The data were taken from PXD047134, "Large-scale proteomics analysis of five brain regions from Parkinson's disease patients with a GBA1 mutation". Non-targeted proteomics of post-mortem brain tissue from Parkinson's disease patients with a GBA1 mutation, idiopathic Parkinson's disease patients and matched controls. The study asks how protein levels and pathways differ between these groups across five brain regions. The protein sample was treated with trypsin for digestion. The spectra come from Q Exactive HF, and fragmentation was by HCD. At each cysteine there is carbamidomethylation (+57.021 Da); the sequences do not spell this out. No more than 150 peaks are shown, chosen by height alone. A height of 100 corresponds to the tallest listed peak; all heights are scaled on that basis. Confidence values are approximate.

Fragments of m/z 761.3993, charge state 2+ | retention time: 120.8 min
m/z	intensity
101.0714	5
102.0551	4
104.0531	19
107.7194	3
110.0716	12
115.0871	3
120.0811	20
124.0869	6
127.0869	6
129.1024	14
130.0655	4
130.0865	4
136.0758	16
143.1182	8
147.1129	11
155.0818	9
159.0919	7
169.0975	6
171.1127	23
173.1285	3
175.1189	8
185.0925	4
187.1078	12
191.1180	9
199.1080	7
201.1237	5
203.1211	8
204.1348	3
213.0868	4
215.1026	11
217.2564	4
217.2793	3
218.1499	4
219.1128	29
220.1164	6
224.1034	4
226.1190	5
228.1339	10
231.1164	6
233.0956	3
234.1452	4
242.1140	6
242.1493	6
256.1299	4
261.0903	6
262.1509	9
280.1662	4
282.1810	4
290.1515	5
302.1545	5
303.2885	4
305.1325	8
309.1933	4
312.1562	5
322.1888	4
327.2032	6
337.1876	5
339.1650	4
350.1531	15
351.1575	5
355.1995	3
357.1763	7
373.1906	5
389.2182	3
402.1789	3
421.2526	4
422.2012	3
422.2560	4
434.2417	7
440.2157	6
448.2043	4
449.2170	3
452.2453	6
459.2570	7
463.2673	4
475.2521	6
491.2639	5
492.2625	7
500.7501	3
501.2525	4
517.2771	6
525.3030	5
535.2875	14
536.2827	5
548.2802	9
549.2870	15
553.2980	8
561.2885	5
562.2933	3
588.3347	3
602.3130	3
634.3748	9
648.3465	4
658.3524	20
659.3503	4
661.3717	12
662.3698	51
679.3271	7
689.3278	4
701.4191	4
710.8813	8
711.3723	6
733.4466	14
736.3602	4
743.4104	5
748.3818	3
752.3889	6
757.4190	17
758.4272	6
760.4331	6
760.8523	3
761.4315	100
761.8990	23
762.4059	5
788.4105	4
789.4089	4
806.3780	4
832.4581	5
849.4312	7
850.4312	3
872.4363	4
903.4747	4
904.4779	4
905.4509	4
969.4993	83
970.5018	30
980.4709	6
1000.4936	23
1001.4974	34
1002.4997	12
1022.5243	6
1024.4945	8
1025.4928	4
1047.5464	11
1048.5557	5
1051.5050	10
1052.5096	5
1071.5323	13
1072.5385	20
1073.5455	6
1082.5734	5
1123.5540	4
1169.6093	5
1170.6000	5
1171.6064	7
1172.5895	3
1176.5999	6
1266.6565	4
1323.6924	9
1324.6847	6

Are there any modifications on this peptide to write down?
No modifications to list.

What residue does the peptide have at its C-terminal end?
R, that is, arginine.

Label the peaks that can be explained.
* 102.0551 = imm(E)
* 171.1127 = a2+
* 175.1189 = y1+
* 199.1080 = b2+
* 224.1034 = int. GPS-H2O
* 228.1339 = a3+
* 242.1140 = int. GPS
* 256.1299 = b3+
* 262.1509 = y2+
* 312.1562 = int. PDV
* 339.1650 = int. PGPS
* 355.1995 = int. GPSL
* 422.2012 = b5-H2O+
* 440.2157 = b5+
* 525.3030 = a6+
* 535.2875 = b6-H2O+
* 553.2980 = b6+
* 658.3524 = y6+
* 659.3503 = y6+ M+1
* 710.8813 = y14++
* 752.3889 = precursor-H2O++
* 757.4190 = y7+
* 758.4272 = y7+ M+1
* 969.4993 = y9+
* 970.5018 = y9+ M+1
* 1082.5734 = y10+
* 1169.6093 = y11+
* 1266.6565 = y12+
* 1323.6924 = y13+
* 1324.6847 = y13+ M+1

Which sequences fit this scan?
1. TPGPSLPDVPGIESR, 99%